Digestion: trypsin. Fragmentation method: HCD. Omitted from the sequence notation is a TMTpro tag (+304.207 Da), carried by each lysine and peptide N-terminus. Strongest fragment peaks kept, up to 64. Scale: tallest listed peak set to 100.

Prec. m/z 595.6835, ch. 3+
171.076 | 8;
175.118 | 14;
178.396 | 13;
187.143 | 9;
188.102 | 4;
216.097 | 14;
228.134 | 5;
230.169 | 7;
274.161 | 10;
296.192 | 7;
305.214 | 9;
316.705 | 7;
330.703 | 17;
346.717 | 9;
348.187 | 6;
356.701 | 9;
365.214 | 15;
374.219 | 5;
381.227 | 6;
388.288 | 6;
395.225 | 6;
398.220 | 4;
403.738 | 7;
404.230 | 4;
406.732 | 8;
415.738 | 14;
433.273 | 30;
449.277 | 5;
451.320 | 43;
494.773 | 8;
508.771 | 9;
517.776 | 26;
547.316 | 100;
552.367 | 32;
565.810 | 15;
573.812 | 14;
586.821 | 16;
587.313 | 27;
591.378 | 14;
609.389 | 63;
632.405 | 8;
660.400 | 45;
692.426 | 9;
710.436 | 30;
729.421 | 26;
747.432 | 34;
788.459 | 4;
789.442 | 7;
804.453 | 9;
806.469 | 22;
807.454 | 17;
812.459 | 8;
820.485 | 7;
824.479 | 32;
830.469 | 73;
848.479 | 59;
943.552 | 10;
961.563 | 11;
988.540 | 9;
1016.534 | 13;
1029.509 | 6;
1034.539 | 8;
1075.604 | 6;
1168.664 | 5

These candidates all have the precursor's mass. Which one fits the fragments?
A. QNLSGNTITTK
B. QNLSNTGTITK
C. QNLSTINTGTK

QNLSTINTGTK (C). Matched b and y fragment ions: 7 for A, 6 for B and 12 for C.

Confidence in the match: 0.99
Explained peaks: 188.102 internal NT-CO; 216.097 internal NT; 228.134 internal NL; 296.192 y3-H2O++; 305.214 whole tag; 346.717 y4-H2O++; 403.738 y5-H2O++; 404.230 y5-NH3++; 433.273 b1; 451.320 y1; 547.316 b2; 552.367 y2; 591.378 y3-H2O; 609.389 y3; 632.405 a3; 660.400 b3; 692.426 y4-H2O; 710.436 y4; 729.421 b4-H2O; 747.432 b4; 806.469 y5-H2O; 807.454 y5-NH3; 820.485 a5; 824.479 y5; 830.469 b5-H2O; 848.479 b5; 943.552 b6-H2O; 961.563 b6; 1075.604 b7